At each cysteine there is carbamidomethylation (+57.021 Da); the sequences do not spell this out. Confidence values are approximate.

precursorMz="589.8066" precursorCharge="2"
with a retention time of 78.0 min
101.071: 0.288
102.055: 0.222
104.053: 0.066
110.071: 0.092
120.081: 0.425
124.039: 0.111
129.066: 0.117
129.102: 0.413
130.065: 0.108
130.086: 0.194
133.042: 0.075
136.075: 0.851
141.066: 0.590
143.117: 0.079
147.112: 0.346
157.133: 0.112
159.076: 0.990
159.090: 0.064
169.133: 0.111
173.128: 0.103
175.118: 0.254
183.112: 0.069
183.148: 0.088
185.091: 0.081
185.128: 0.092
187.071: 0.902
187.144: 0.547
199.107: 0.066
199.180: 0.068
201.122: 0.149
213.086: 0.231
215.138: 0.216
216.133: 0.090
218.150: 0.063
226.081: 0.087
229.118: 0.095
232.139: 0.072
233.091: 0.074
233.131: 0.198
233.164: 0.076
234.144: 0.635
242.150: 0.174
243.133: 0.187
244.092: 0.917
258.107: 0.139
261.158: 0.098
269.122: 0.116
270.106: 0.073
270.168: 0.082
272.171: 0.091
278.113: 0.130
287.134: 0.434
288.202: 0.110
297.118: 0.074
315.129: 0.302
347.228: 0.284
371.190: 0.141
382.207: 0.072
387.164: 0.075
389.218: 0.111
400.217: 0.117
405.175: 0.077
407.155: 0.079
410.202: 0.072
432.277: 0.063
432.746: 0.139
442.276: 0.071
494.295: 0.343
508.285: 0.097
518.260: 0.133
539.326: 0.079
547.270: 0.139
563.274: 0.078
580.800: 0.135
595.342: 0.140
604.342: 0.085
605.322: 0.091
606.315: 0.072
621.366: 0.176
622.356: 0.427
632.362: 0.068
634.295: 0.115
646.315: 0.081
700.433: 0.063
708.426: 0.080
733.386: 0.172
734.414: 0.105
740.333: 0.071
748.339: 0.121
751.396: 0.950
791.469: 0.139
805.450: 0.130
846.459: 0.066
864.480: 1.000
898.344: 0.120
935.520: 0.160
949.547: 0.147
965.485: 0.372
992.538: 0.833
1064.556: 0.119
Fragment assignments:
ion	m/z
y(1)	147.112
y(2)	234.144
y(3)	347.228
y(4)	494.295
y(5)	622.356
y(6)	751.396
y(7)	864.480
y(7)^2+	432.746
y(8)	935.520
y(9)	992.538
b(2)	187.071
b(3)	244.092
b(4)	315.129
y(1)-H2O	129.102
y(1)-NH3	130.086
y(2)-H2O	216.133
y(5)-H2O	604.342
y(5)-NH3	605.322
y(6)-H2O	733.386
b(3)-H2O	226.081
b(4)-H2O	297.118
b(5)-H2O	410.202
a(2)	159.076
a(4)	287.134
p-H2O^2+	580.800
int GA	129.066
int AL-CO	157.133
int LS-CO	173.128
int LS-H2O	183.112
int AL	185.128
int LS	201.122
int LE-CO	215.138
int FL-CO	233.164
int GAL	242.150
int LE	243.133
int EQ	258.107
int FL	261.158
int LEQ	371.190
int EQF-H2O	387.164
int QFL	389.218
int EQF	405.175
int LEQF	518.260
immonium Q	101.071
immonium E	102.055
immonium F	120.081
Putative IDs:
* GEGALEQFLSK [secure, 99%]
Molecular formula: C52H83N13O18
Bond coverage: 9 of 10
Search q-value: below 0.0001
Neutral mass: 1177.599 Da
Residues the ladder does not order: G1-E2

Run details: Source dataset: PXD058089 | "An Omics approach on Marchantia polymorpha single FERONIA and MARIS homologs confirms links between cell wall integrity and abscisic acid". The biological source of the sample is Marchantia polymorpha. Sample details: run type: fraction series; material: thallus with rhizoids; pooled conditions: Tak-1, Tak-2, Mpfer-1, Mpmri-1; extract: strong cation exchange fractionation; fraction: SCX fraction 8. Digestion: trypsin. Measured on Q Exactive Plus (HCD).